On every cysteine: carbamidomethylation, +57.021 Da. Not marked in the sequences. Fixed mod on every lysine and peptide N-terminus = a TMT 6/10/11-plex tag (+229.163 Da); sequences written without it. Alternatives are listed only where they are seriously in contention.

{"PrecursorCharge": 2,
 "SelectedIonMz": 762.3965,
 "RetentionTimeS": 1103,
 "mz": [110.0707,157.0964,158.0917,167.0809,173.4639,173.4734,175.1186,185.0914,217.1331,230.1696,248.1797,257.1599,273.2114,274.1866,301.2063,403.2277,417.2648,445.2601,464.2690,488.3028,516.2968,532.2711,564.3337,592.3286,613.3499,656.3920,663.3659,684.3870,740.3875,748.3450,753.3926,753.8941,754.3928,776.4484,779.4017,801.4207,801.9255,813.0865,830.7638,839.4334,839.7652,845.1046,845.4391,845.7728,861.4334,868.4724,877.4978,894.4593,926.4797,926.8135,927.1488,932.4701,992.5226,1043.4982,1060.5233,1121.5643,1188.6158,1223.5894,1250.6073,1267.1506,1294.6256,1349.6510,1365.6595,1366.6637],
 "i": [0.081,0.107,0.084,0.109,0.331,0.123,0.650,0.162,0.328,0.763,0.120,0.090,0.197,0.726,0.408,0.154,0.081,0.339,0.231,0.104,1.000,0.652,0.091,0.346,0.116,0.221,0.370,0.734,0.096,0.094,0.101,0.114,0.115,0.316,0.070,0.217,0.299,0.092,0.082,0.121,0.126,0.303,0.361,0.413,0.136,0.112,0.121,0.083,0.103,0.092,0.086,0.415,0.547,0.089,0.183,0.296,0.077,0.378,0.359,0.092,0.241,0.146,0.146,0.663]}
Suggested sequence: AYQALTDEEVR (confidence 99%)
PTMs: only the fixed ones
Molecular formula: C63[13C]4H107N16[15N]O23
Calculated mass: 1522.7830 Da
Error: -3.0 ppm
Backbone bonds with an ion: 10 of 10
Precursor neutral mass: 1522.778 Da
What each peak is:
* 158.0917 = y1-NH3
* 175.1186 = y1
* 230.1696 = whole tag
* 257.1599 = y2-NH3
* 273.2114 = a1
* 274.1866 = y2
* 301.2063 = b1
* 403.2277 = y3
* 464.2690 = b2
* 532.2711 = y4
* 564.3337 = a3
* 592.3286 = b3
* 663.3659 = b4
* 748.3450 = y6
* 753.3926 = precursor-H2O++
* 753.8941 = precursor-H2O++ isotope
* 754.3928 = precursor-H2O++ 2nd isotope
* 776.4484 = b5
* 861.4334 = y7
* 877.4978 = b6
* 932.4701 = y8
* 992.5226 = b7
* 1043.4982 = y9-NH3
* 1060.5233 = y9
* 1121.5643 = b8
* 1223.5894 = y10
* 1250.6073 = b9

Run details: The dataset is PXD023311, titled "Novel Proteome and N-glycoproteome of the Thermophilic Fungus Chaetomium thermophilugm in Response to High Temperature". Sample: Thermochaetoides thermophila. Sample conditions: strain: CGMCC 3.17990; material: mycelium; medium: CCM medium; time: 3 days growth; temperature: 30, 50 and 55 °C mixed in one TMT set; fraction: 1. Proteolysis was carried out with trypsin. Fragmentation was carried out by HCD, with Q Exactive Plus as the instrument.